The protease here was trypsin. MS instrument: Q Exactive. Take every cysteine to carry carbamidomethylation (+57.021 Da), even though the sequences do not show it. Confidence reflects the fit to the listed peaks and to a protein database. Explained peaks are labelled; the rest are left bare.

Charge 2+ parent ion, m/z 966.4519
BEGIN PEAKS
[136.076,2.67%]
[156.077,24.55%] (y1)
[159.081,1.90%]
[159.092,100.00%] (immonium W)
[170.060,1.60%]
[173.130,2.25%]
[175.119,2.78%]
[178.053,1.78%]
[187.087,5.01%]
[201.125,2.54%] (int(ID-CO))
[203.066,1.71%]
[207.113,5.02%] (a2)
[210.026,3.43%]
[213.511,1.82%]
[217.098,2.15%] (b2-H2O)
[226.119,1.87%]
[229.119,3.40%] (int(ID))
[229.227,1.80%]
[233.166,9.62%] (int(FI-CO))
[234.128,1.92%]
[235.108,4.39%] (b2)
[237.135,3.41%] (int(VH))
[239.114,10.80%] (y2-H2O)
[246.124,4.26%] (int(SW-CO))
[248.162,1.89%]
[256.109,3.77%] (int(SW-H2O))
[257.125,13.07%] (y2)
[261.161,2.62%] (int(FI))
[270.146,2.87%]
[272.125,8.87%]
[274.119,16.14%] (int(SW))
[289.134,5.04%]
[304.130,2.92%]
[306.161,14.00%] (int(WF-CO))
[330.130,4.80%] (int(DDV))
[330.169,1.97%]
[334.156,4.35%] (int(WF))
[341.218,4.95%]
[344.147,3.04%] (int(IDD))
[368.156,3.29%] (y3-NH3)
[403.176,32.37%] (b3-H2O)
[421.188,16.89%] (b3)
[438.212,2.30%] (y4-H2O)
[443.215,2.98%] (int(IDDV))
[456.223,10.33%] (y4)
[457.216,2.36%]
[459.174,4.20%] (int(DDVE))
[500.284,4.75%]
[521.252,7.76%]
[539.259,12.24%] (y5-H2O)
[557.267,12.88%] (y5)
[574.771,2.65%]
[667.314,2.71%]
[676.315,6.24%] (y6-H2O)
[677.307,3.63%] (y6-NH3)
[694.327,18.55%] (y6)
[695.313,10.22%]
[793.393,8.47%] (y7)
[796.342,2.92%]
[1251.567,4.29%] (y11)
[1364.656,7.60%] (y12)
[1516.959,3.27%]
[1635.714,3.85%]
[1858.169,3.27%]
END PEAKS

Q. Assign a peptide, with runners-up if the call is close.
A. FSWFIDDVEVHTAQTH
Confidence in the match: firm
Also possible: none in contention

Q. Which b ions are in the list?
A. b2 and b3.

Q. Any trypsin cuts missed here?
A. No missed cleavages.

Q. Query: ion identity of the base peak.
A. m/z 159.092 is identified as immonium W, representing the immonium ion of tryptophan.